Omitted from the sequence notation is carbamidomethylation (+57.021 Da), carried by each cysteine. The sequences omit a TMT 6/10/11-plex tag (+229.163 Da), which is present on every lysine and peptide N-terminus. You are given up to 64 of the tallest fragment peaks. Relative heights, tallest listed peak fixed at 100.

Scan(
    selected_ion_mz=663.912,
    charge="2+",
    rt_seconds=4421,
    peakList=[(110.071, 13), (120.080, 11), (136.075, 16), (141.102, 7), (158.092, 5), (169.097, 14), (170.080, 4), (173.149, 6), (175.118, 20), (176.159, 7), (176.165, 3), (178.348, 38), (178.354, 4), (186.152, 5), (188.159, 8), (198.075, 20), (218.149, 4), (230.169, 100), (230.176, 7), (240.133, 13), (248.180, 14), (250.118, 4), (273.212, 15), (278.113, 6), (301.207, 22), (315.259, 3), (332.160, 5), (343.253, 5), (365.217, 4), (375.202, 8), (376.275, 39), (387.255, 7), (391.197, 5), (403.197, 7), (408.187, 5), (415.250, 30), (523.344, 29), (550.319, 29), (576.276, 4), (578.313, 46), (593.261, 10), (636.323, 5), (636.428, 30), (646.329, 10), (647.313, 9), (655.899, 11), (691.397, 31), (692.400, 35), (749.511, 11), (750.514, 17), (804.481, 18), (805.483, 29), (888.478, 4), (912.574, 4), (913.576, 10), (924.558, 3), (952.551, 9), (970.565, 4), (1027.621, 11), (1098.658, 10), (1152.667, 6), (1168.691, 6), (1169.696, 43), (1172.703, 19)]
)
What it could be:
1. ANYILFK [99%]
Molecular formula: C59[13C]8H105N11[15N]2O14
Theoretical neutral mass: 1325.8113 Da
Matched intensity: 47%
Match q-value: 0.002
Peptide ends: one end was not made by the enzyme
Peak annotations: 120.080 F immonium, 136.075 Y immonium, 230.169 intact tag, 273.212 a1+, 301.207 b1+, 376.275 y1+, 387.255 a2+, 391.197 int. NYI, 415.250 b2+, 523.344 y2+, 550.319 a3+, 578.313 b3+, 636.428 y3+, 691.397 b4+, 749.511 y4+, 804.481 b5+, 912.574 y5+

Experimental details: Species in the dataset: Homo sapiens and Mus musculus. Conditions of this sample: material: patient-derived xenograft tumor; clinical group: ER-positive breast cancer; fraction: 04. Digestion was done with trypsin. Instrument: LTQ Orbitrap (fragmentation by HCD).